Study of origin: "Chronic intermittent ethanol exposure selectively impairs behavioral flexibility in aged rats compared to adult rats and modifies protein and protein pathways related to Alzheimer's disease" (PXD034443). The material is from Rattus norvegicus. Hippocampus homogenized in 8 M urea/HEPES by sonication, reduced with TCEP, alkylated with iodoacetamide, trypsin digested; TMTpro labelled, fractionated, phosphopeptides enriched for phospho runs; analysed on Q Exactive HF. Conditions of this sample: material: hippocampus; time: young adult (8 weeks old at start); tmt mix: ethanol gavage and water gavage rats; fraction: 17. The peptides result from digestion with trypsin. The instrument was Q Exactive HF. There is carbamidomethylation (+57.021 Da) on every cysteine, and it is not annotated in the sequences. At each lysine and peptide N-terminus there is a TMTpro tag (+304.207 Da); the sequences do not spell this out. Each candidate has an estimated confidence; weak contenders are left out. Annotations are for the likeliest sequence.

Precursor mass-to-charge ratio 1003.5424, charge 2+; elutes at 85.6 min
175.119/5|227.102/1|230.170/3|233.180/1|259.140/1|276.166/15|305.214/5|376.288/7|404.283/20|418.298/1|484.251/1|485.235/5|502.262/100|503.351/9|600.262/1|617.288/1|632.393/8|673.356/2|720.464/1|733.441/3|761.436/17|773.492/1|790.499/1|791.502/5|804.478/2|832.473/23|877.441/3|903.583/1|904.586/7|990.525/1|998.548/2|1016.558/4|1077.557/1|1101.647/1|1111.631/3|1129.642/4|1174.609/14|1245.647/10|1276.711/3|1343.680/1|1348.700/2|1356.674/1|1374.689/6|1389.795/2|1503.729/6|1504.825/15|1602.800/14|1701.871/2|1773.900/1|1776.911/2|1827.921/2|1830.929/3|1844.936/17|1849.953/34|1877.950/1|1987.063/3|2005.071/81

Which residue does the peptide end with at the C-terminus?
Arginine, symbol R.

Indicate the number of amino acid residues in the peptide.
15 residues.

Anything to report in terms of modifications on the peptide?
No, nothing to report.

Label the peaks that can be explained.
{"175.119": "y1 +R", "276.166": "y2 +T", "502.262": "y4 +PE", "617.288": "y5 +D", "877.441": "y7 +FL", "990.525": "y8 +I", "1077.557": "y9 +S", "1174.609": "y10 +P", "1245.647": "y11 +A", "1374.689": "y12 +E", "1503.729": "y13 +E", "1602.800": "y14 +V", "404.283": "b1 +V", "503.351": "b2 +V", "632.393": "b3 +E", "761.436": "b4 +E", "832.473": "b5 +A", "1016.558": "b7 +PS", "1129.642": "b8 +I", "1276.711": "b9 +F", "1389.795": "b10 +L", "1504.825": "b11 +D", "259.140": "y2-17", "484.251": "y4-18", "485.235": "y4-17", "600.262": "y5-17", "1356.674": "y12-18", "998.548": "b7-18", "1111.631": "b8-18", "376.288": "a1", "733.441": "a4", "804.478": "a5", "1101.647": "a8", "227.102": "int. PE", "673.356": "int. PSIFLD", "305.214": "intact tag"}

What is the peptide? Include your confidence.
1. VVEEAPSIFLDPETR: almost certain

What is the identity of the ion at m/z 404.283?
m/z 404.283 is labelled b1, which refers to the first residue (V), charge 1+.

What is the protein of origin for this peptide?
Propionyl-CoA carboxylase alpha chain, mitochondrial (Pcca, P14882), residues 308 to 322.

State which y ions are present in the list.
y1, y2, y4, y5, y7, y8, y9, y10, y11, y12, y13 and y14.